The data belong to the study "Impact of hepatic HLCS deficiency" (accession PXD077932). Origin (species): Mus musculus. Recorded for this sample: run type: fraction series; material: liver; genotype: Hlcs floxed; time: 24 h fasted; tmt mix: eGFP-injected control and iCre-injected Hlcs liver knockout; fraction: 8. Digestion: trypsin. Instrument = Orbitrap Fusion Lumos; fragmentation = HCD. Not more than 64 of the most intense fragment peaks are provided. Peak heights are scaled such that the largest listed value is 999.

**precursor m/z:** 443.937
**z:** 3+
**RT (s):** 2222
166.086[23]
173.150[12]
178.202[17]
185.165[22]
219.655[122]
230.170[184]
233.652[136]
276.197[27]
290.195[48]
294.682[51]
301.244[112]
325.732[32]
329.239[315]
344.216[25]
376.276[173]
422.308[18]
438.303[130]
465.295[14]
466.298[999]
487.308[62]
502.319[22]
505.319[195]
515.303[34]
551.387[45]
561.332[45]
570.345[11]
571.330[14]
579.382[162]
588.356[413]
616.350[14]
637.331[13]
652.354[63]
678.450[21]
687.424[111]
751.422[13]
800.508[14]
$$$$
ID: (tmt)-VHLVM(ox)EK(tmt)
Match probability: 99%
Molecular formula: C54[13C]8H106N12[15N]2O15S; Backbone bonds with an ion: 6 of 6; Protein: Phytanoyl-CoA dioxygenase, peroxisomal (Phyh, O35386); Protein positions: 246-252
Labelled peaks:
intact tag	230.170
b2^2	233.652
b3^2	290.195
a1	301.244
b1	329.239
y1	376.276
a2	438.303
b2	466.298
y2-H2O	487.308
y2	505.319
a3	551.387
b3	579.382
y3-CH4SO	588.356
y3	652.354
b4	678.450
y4-CH4SO	687.424
y4	751.422
y5-CH4SO	800.508